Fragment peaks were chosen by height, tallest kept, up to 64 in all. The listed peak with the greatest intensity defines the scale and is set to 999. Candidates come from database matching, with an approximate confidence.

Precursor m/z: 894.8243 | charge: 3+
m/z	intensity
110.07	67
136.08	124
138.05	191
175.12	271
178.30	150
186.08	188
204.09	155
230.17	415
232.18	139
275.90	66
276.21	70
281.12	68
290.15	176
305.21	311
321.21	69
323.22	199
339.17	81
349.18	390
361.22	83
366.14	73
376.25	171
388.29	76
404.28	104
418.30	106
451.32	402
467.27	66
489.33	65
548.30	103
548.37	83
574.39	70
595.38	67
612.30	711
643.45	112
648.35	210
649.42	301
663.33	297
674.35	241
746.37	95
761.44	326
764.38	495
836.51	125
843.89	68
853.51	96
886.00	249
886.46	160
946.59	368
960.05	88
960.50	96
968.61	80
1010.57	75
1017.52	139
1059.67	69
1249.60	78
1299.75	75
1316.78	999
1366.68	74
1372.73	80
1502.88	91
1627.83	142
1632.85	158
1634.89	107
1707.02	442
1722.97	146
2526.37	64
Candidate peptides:
1) [+304.2071]-AGDDTPVGYSVPIK[+304.2071]PLDSSR (confident)
Modified residues: a TMTpro tag on the N-terminus and a TMTpro tag on K14
Calculated mass: 2681.4521 Da
Precursor error: -0.4 ppm
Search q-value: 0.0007
Source protein: Zinc finger transcription factor Trps1 (Trps1, Q925H1)
Species: Mus musculus
Observed mass: 2681.451 Da
Stretches of unproven order: G2-D3, P6-V7, S10-V11, P12-K14, P15-D17
Assignments:
  1316.78 y9
  764.38 b5
  349.18 y3
  305.21 cleaved tag
  663.33 b4
  175.12 y1
  674.35 y6
  376.25 b1
  1722.97 y13
  1017.52 b8
  136.08 imm. Y
  643.45 internal-PIK[+304.2071]
  548.30 b3
  960.50 b7
  746.37 b5-18
  1502.88 y11
  960.05 y15^2
  968.61 internal-PIK[+304.2071]PLD
  1249.60 b10-18
  1010.57 y16^2
  1299.75 y9-17
  1366.68 b11

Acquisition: Sampled organism(s): Mus musculus. The sample: strain: C57BL/6J; genotype: wild type; mixed in run: ages 6, 15, 24 and 30 months. The digesting enzyme was trypsin. These spectra were measured on Orbitrap Fusion Lumos.